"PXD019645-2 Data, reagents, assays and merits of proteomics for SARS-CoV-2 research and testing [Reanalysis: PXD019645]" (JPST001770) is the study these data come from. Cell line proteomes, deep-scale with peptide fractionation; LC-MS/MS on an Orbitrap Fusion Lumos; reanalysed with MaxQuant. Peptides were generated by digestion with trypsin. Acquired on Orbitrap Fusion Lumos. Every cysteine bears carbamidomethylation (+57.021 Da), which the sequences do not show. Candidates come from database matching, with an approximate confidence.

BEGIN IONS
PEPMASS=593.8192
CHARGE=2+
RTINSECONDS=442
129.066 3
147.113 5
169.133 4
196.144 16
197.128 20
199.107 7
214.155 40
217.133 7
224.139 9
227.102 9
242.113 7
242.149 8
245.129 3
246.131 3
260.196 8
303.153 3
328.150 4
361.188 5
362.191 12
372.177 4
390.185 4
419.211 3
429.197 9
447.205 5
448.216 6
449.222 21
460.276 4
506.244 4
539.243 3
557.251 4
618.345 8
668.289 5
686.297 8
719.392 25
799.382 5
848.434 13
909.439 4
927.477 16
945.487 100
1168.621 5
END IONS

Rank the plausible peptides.
QLPETGTAELK
Probability: 0.99

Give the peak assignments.
* 147.113 = y1
* 199.107 = internal PE-28
* 214.155 = a2
* 224.139 = b2-18
* 227.102 = internal PE
* 242.149 = b2
* 260.196 = y2
* 328.150 = internal PET
* 460.276 = y4
* 618.345 = y6
* 719.392 = y7
* 848.434 = y8
* 927.477 = y9-18
* 945.487 = y9